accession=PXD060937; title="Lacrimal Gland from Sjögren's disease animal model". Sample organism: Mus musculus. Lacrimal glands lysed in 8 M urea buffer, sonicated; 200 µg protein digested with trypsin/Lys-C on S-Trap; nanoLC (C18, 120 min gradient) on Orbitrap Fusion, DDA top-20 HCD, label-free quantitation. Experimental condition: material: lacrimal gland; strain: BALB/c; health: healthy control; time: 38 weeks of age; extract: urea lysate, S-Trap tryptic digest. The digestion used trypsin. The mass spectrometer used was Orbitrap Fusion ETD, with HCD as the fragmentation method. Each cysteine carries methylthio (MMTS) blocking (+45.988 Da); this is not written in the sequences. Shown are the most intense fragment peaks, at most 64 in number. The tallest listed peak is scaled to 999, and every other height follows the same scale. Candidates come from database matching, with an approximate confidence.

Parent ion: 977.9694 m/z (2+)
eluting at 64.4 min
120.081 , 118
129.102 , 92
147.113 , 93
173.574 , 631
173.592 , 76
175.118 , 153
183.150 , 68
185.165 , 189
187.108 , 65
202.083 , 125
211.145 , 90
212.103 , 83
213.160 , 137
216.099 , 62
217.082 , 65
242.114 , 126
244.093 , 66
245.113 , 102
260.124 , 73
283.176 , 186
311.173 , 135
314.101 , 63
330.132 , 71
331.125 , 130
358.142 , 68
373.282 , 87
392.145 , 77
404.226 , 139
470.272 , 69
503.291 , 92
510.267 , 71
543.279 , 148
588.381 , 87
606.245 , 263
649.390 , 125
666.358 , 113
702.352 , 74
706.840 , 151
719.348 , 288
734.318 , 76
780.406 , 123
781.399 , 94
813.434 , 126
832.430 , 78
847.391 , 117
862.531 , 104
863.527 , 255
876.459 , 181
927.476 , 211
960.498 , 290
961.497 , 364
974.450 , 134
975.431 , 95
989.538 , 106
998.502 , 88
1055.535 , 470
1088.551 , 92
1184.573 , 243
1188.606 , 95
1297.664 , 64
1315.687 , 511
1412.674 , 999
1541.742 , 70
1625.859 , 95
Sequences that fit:
- LVSNEPMEGAFNYVQTR (very strong, 99%)
PTMs: none
Molecular formula: C85H131N23O28S
Precursor mass error: -0.6 ppm
Explained intensity: 36%
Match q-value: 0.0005
From protein: Prolactin-inducible protein homolog (Pip, P02816)
Position in protein: 72-88
Taxon: Mus musculus
Observed mass: 1953.924 Da
Fragment ions: [(120.081, "imm F"), (175.118, "y1"), (185.165, "a2"), (213.160, "b2"), (331.125, "internal SNE"), (358.142, "internal EPM"), (404.226, "y3"), (503.291, "y4"), (543.279, "b5"), (666.358, "y5"), (706.840, "y12 2+"), (780.406, "y6"), (927.476, "y7"), (998.502, "y8"), (1055.535, "y9"), (1184.573, "y10"), (1412.674, "y12")]